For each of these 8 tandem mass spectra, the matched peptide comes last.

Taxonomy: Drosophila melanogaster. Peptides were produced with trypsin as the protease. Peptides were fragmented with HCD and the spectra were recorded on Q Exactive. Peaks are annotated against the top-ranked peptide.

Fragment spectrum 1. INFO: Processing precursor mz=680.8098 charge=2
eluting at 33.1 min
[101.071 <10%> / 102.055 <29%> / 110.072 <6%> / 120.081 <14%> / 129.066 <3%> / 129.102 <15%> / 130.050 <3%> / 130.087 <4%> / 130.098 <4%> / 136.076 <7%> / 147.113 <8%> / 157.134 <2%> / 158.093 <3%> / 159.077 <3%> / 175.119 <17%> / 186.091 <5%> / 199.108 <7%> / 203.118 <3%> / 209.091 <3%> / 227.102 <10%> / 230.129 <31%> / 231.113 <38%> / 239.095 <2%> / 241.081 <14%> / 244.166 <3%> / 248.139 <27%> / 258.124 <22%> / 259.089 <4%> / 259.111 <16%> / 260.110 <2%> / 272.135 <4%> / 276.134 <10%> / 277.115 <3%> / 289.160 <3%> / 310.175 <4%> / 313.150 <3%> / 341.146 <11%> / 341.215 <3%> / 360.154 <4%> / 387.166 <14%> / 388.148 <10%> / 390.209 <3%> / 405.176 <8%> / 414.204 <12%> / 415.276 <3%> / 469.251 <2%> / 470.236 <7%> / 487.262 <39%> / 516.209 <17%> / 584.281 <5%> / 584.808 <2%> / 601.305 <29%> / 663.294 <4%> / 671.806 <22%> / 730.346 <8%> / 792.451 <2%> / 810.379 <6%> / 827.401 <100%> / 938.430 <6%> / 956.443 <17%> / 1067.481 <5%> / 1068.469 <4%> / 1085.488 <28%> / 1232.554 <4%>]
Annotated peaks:
m/z 175.12: y1
m/z 289.16: y2
m/z 390.21: y3
m/z 487.26: y4
m/z 601.31: y5
m/z 730.35: y6
m/z 827.40: y7
m/z 414.20: y7 2+
m/z 956.44: y8
m/z 1085.49: y9
m/z 1232.55: y10
m/z 276.13: b2
m/z 405.18: b3
m/z 158.09: y1-NH3
m/z 272.14: y2-NH3
m/z 469.25: y4-H2O
m/z 470.24: y4-NH3
m/z 584.28: y5-NH3
m/z 810.38: y7-NH3
m/z 938.43: y8-H2O
m/z 1067.48: y9-H2O
m/z 258.12: b2-H2O
m/z 387.17: b3-H2O
m/z 388.15: b3-NH3
m/z 516.21: b4-H2O
m/z 101.07: a1
m/z 248.14: a2
m/z 671.81: parent-H2O 2+
m/z 199.11: int(PT)
m/z 209.09: int(EP-H2O)
m/z 227.10: int(EP)
m/z 313.15: int(NPT)
m/z 341.15: int(PEN)
m/z 102.06: E immonium
m/z 120.08: F immonium
Assignment: QFEEPENPTNR (99%)

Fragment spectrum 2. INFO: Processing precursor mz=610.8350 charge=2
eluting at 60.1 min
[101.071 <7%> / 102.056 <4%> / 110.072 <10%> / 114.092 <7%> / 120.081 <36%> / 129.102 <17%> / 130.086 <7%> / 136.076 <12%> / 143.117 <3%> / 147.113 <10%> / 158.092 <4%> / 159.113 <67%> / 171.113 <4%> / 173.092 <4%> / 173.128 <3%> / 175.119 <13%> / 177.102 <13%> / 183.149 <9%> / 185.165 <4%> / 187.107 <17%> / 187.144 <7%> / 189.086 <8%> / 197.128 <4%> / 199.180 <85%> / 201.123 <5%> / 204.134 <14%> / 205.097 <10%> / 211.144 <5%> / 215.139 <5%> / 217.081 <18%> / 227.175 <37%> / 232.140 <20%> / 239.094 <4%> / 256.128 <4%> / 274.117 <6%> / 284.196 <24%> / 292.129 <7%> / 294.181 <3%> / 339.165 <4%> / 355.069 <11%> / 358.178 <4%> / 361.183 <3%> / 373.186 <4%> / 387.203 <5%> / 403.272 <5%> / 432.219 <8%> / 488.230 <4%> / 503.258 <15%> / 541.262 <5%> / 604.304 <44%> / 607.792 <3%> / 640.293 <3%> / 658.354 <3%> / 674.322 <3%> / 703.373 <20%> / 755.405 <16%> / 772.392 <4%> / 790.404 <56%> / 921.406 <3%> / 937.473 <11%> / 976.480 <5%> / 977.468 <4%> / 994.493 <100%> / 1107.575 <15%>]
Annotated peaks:
m/z 175.12: y1
m/z 232.14: y2
m/z 361.18: y3
m/z 432.22: y4
m/z 503.26: y5
m/z 604.30: y6
m/z 703.37: y7
m/z 790.40: y8
m/z 937.47: y9
m/z 994.49: y10
m/z 1107.58: y11
m/z 227.18: b2
m/z 284.20: b3
m/z 158.09: y1-NH3
m/z 772.39: y8-H2O
m/z 976.48: y10-H2O
m/z 977.47: y10-NH3
m/z 199.18: a2
m/z 143.12: int(LG-CO)
m/z 159.11: int(SV-CO)
m/z 171.11: int(LG)
m/z 173.09: int(TA)
m/z 173.13: int(VT-CO)
m/z 177.10: int(GF-CO)
m/z 187.11: int(SV)
m/z 201.12: int(VT)
m/z 205.10: int(GF)
m/z 274.12: int(GFS-H2O)
m/z 292.13: int(GFS)
m/z 102.06: E immonium
m/z 120.08: F immonium
Assignment: ILGFSVTAAEGR (99%)

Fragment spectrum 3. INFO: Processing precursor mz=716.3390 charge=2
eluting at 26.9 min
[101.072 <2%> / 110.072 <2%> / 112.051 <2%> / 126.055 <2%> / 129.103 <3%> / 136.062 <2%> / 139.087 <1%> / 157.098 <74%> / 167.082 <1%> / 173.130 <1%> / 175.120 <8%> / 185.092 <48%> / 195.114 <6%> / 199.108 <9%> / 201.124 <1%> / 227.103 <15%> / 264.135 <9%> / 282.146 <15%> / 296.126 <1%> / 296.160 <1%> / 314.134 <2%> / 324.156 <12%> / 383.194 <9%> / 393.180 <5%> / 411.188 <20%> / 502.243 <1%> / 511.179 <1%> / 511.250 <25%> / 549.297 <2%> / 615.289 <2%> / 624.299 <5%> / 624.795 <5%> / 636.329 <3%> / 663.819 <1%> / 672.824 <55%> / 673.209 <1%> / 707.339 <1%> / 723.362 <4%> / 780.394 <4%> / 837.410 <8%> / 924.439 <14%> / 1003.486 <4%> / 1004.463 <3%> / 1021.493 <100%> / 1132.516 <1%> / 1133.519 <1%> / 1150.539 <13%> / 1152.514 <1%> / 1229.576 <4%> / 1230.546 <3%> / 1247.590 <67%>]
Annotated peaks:
m/z 175.12: y1
m/z 549.30: y5
m/z 636.33: y6
m/z 723.36: y7
m/z 780.39: y8
m/z 837.41: y9
m/z 924.44: y10
m/z 1021.49: y11
m/z 511.25: y11 2+
m/z 1150.54: y12
m/z 1247.59: y13
m/z 624.30: y13 2+
m/z 672.82: y14 2+
m/z 185.09: b2
m/z 282.15: b3
m/z 411.19: b4
m/z 1003.49: y11-H2O
m/z 1004.46: y11-NH3
m/z 502.24: y11-H2O 2+
m/z 1132.52: y12-H2O
m/z 1133.52: y12-NH3
m/z 1229.58: y13-H2O
m/z 615.29: y13-H2O 2+
m/z 663.82: y14-H2O 2+
m/z 167.08: b2-H2O
m/z 264.14: b3-H2O
m/z 393.18: b4-H2O
m/z 157.10: a2
m/z 383.19: a4
m/z 707.34: parent-H2O 2+
m/z 173.13: int(SL-CO)
m/z 195.11: int(PP)
m/z 199.11: int(PE-CO)
m/z 201.12: int(SL)
m/z 227.10: int(PE)
m/z 296.13: int(EPS-H2O)
m/z 314.13: int(EPS)
m/z 324.16: int(PPE)
m/z 624.80: y13 2+ iso1
Assignment: SPPEPSGGSSSSSLR (99%)

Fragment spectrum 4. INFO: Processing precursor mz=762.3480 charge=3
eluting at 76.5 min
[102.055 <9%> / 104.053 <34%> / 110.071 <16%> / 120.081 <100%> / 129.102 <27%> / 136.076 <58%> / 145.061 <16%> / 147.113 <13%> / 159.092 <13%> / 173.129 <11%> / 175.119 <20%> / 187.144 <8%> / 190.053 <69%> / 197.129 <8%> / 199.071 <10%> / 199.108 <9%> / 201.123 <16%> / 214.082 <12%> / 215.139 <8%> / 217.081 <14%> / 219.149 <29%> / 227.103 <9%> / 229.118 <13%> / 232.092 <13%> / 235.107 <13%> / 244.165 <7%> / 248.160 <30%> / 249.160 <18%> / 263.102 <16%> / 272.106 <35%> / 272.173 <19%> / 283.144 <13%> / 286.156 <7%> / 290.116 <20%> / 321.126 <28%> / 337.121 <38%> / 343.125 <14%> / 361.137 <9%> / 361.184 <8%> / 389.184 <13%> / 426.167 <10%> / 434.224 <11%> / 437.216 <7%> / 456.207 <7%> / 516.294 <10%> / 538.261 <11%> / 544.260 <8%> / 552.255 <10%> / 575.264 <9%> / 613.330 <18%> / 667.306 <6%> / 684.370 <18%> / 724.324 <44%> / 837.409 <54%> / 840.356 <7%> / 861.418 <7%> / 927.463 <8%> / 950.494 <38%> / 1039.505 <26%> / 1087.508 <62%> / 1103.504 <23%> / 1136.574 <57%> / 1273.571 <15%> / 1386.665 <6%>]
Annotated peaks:
m/z 147.11: y1
m/z 248.16: y2
m/z 434.22: y4
m/z 684.37: y6
m/z 1273.57: y11
m/z 1386.67: y12
m/z 145.06: b2
m/z 232.09: b3
m/z 361.14: b4
m/z 129.10: y1-H2O
m/z 214.08: b3-H2O
m/z 343.13: b4-H2O
m/z 456.21: b5-H2O
m/z 426.17: int(DFY)
m/z 437.22: int(HIAD)
m/z 102.06: E immonium
m/z 104.05: M immonium
m/z 110.07: H immonium
m/z 120.08: F immonium
m/z 136.08: Y immonium
Assignment: SGSELDFYIDDDMIHIADTK (90%)

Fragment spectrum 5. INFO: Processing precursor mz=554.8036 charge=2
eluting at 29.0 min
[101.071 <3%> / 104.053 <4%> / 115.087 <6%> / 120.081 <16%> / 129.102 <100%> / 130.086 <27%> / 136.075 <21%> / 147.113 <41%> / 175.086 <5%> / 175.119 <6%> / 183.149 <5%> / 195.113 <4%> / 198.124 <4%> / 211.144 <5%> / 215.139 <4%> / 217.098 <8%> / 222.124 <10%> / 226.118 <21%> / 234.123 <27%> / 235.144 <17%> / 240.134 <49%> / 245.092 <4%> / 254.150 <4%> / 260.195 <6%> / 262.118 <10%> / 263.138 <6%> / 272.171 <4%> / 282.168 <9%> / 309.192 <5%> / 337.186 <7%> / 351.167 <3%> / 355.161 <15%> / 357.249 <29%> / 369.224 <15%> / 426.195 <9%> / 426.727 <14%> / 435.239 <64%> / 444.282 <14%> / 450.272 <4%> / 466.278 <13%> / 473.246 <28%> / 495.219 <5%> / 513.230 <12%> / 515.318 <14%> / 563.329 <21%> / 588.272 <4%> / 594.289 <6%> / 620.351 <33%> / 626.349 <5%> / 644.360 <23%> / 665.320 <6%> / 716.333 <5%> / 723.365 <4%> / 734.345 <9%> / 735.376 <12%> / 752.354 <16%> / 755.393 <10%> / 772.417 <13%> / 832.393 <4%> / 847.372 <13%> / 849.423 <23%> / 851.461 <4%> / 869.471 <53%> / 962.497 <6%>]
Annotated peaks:
m/z 147.11: y1
m/z 260.20: y2
m/z 357.25: y3
m/z 444.28: y4
m/z 515.32: y5
m/z 644.36: y6
m/z 772.42: y7
m/z 869.47: y8
m/z 435.24: y8 2+
m/z 240.13: b2
m/z 337.19: b3
m/z 594.29: b5
m/z 665.32: b6
m/z 752.35: b7
m/z 962.50: b9
m/z 129.10: y1-H2O
m/z 130.09: y1-NH3
m/z 626.35: y6-H2O
m/z 755.39: y7-NH3
m/z 851.46: y8-H2O
m/z 426.73: y8-NH3 2+
m/z 222.12: b2-H2O
m/z 734.35: b7-H2O
m/z 309.19: a3
m/z 183.15: int(PL-CO)
m/z 198.12: int(PQ-CO)
m/z 211.14: int(PL)
m/z 226.12: int(PQ)
m/z 355.16: int(PQE)
m/z 426.20: int(PQEA)
m/z 513.23: int(PQEAS)
m/z 101.07: Q immonium
Assignment: [-17.0265]-QKPQEASPLK (99%)

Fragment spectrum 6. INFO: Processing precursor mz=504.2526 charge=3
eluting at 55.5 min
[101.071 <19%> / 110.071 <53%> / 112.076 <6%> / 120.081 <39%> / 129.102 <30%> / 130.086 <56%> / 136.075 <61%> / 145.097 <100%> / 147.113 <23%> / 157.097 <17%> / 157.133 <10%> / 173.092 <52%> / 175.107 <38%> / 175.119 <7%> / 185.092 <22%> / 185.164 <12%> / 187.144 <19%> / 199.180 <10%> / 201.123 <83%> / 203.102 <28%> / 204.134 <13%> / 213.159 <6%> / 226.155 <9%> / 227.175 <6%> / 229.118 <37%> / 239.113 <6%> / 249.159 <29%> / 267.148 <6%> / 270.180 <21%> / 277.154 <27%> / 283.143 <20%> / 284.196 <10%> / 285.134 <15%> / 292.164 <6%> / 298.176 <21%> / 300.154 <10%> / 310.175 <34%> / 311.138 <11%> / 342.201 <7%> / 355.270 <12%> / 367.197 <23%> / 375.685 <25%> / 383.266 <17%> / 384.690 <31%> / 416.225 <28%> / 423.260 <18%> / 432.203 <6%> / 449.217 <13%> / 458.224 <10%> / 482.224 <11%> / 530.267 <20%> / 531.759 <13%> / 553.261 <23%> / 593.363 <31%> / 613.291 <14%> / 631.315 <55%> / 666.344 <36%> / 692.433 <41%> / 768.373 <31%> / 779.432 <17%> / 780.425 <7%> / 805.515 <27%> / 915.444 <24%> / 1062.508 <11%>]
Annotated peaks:
m/z 175.12: y1
m/z 416.23: y4
m/z 530.27: y5
m/z 631.32: y6
m/z 768.37: y7
m/z 384.69: y7 2+
m/z 915.44: y8
m/z 458.22: y8 2+
m/z 1062.51: y9
m/z 531.76: y9 2+
m/z 613.29: y10 2+
m/z 173.09: b2
m/z 375.69: y7-H2O 2+
m/z 449.22: y8-H2O 2+
m/z 145.10: a2
m/z 432.20: int(FFH)
m/z 110.07: H immonium
m/z 120.08: F immonium
m/z 136.08: Y immonium
Assignment: TALYFFHTNPSGR (99%)

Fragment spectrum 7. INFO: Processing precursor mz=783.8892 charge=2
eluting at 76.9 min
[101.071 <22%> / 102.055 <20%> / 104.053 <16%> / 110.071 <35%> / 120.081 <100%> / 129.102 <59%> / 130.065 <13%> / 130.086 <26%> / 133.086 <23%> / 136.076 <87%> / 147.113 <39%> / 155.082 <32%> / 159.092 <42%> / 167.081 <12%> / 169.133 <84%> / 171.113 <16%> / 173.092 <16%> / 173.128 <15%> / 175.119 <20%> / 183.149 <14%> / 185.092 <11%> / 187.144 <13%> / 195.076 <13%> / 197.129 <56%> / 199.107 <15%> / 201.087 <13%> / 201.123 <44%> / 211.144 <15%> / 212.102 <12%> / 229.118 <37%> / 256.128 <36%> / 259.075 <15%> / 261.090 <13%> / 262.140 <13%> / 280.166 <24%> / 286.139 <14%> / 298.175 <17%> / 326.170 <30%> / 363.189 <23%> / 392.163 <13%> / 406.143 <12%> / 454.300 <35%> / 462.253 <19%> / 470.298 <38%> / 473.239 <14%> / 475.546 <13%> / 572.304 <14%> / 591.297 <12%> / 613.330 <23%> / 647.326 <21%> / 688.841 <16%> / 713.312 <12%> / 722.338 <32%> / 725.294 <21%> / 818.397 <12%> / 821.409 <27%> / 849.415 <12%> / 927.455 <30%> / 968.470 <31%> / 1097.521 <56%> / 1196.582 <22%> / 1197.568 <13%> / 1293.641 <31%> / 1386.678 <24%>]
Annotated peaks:
m/z 147.11: y1
m/z 262.14: y2
m/z 363.19: y3
m/z 462.25: y4
m/z 591.30: y5
m/z 722.34: y6
m/z 821.41: y7
m/z 968.47: y8
m/z 1097.52: y9
m/z 1196.58: y10
m/z 1293.64: y11
m/z 647.33: y11 2+
m/z 173.09: b2
m/z 129.10: y1-H2O
m/z 130.09: y1-NH3
m/z 688.84: y12-H2O 2+
m/z 155.08: b2-H2O
m/z 256.13: b3-H2O
m/z 280.17: int(TPV-H2O)
m/z 298.18: int(TPV)
m/z 326.17: int(PVE)
m/z 473.24: int(PVEF)
m/z 572.30: int(PVEFV)
m/z 102.06: E immonium
m/z 104.05: M immonium
m/z 120.08: F immonium
Assignment: ATTPVEFVMEVTDK (99%)

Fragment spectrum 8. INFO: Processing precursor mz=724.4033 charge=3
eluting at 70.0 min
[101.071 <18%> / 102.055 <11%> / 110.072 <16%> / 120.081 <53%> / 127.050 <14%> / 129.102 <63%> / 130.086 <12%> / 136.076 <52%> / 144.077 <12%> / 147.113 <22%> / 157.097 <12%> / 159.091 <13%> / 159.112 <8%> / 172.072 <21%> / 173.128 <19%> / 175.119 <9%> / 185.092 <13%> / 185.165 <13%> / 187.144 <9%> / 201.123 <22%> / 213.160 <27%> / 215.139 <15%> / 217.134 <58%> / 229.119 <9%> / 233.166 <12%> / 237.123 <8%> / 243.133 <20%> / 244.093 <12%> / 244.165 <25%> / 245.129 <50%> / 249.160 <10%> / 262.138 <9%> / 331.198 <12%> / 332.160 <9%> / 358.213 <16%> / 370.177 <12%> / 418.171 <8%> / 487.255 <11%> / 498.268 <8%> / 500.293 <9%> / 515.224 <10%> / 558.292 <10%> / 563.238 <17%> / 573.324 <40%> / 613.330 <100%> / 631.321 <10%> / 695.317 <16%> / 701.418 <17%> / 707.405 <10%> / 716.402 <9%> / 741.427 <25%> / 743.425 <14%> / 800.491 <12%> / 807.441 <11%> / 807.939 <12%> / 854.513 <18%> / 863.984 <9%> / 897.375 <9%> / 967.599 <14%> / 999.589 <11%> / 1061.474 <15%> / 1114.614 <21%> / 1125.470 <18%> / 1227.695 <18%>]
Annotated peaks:
m/z 147.11: y1
m/z 262.14: y2
m/z 573.32: y5
m/z 701.42: y6
m/z 800.49: y7
m/z 999.59: y9
m/z 500.29: y9 2+
m/z 1114.61: y10
m/z 1227.70: y11
m/z 707.41: y13 2+
m/z 807.44: y15 2+
m/z 863.98: y16 2+
m/z 201.12: b2
m/z 129.10: y1-H2O
m/z 130.09: y1-NH3
m/z 173.13: a2
m/z 332.16: int(SPF)
m/z 358.21: int(PFL)
m/z 487.26: int(PFLE)
m/z 558.29: int(PFLEA)
m/z 101.07: Q immonium
m/z 102.06: E immonium
m/z 120.08: F immonium
m/z 807.94: y15 2+ iso1
Assignment: ISPFLEASVIDAQVKPTLDK (99%)